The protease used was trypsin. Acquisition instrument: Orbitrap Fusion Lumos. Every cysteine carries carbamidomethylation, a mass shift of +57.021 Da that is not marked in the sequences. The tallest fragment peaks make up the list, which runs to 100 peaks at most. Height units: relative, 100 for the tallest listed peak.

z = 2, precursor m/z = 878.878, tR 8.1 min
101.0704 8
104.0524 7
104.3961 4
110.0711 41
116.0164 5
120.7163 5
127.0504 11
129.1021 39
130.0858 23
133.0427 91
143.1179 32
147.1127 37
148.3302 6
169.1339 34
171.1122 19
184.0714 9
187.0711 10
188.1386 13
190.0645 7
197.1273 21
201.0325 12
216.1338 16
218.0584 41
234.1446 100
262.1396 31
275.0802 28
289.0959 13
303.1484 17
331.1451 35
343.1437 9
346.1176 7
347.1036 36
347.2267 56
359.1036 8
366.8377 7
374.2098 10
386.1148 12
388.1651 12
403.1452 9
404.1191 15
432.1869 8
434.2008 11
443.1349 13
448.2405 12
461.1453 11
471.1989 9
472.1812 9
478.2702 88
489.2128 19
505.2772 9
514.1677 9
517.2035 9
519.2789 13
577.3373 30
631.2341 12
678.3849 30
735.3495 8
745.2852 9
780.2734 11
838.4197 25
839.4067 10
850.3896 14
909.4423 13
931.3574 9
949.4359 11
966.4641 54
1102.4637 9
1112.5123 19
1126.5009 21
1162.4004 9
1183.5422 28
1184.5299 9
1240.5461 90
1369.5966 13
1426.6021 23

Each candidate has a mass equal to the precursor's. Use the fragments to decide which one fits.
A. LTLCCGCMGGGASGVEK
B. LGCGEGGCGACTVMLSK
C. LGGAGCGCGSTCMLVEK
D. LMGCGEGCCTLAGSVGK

B.

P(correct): 99%
Annotation:
104.0524: imm. M
129.1021: y1-H2O
130.0858: y1-NH3
133.0427: imm. C(cam)
143.1179: a2
147.1127: y1
171.1122: b2
187.0711: int(GE)
190.0645: int(GC-CO)
216.1338: y2-H2O
218.0584: int(GC)
234.1446: y2
275.0802: int(GCG)
289.0959: int(CGA)
303.1484: a3
331.1451: b3
346.1176: int(GCGA)
347.1036: int(CGE)
347.2267: y3
388.1651: b4
478.2702: y4
489.2128: a5
517.2035: b5
577.3373: y5
678.3849: y6
838.4197: y7
909.4423: y8
949.4359: y9-NH3
966.4641: y9
1126.5009: y10
1162.4004: b12-H2O
1183.5422: y11
1240.5461: y12
1369.5966: y13
1426.6021: y14